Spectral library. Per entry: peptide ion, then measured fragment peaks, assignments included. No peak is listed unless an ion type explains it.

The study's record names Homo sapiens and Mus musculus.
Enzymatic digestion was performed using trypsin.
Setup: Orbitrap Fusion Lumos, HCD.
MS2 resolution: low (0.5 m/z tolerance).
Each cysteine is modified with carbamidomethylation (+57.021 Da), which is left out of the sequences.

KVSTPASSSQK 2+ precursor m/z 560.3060
(129.09 100) (y(1)-H2O),
(147.16 13) (y(1)),
(228.36 11) (b(2)),
(362.24 8) (y(3)),
(449.47 11) (y(4)),
(496.21 32) (y(10)++),
(513.48 8) (b(5)),
(551.28 35) (p-H2O++),
(704.38 37) (y(7)),
(705.56 8) (y(7) iso1),
(892.43 9) (y(9))
ID confidence: very strong